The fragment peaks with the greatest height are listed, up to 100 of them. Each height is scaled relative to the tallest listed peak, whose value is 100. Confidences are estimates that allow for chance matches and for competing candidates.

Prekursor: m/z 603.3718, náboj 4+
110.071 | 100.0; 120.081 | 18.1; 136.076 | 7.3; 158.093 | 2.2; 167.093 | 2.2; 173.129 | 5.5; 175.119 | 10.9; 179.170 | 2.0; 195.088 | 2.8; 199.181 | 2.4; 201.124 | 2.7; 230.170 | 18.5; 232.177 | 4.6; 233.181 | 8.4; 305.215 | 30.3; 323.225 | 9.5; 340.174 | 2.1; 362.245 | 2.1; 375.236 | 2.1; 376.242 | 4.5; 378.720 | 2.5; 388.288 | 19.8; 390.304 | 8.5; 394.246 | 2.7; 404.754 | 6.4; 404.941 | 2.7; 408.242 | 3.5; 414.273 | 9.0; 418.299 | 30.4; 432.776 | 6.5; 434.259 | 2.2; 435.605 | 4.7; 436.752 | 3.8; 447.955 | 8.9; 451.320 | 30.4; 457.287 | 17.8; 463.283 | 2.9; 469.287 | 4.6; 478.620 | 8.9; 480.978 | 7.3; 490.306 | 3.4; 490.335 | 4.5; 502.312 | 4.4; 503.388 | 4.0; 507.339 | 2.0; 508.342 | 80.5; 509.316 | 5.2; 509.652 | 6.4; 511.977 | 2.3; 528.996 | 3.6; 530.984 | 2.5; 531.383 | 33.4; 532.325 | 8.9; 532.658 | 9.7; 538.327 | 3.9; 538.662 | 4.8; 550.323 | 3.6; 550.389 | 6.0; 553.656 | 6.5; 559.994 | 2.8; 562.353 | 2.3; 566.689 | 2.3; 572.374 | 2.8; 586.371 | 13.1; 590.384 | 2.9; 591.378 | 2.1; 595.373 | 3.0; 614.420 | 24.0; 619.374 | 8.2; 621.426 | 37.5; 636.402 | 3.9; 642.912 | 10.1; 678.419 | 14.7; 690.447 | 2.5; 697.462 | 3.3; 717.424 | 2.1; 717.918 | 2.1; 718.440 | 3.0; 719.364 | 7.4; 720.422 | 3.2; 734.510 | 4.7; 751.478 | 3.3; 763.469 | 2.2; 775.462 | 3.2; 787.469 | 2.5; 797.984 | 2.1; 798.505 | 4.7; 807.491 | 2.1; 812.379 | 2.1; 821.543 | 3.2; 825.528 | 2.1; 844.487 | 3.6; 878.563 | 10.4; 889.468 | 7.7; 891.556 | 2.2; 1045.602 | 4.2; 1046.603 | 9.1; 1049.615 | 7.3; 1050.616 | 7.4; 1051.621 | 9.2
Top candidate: (tmtpro)-LLM(ox)HGK(tmtpro)EVGSIIGK(tmtpro) (prob. 0.99)
Modified residues: a TMTpro tag on the N-terminus, oxidation on M3, a TMTpro tag on K6 and a TMTpro tag on K14; Molecular formula: C90[13C]21H191N21[15N]6O28S; Theoretical neutral mass: 2409.4599 Da; Bonds covered: 13 of 13
Annotated peaks:
451.32: y1
508.34: y2
621.43: y3
734.51: y4
821.54: y5
878.56: y6
798.51: y10++
418.30: b1
531.38: b2
678.42: b3
408.24: b4++
436.75: b5++
435.61: b6+++
717.42: b7++
478.62: b7+++
490.34: y2-H2O
614.42: b3-CH4SO
751.48: b4-CH4SO
390.30: a1
503.39: a2
167.09: internal HG-CO
173.13: internal SI-CO
195.09: internal HG
201.12: internal SI
562.35: internal K(tmtpro)E
619.37: internal GK(tmtpro)E
718.44: internal GK(tmtpro)EV
110.07: imm. H
305.22: cleaved tag

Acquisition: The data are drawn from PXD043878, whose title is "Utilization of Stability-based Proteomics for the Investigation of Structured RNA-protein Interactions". The sample was obtained from Homo sapiens. Recorded for this sample: strain: LNCaP; material: nuclear lysate. Proteolytic enzyme: trypsin. The fragmentation method was HCD, and the measurements were made on Orbitrap Exploris 480.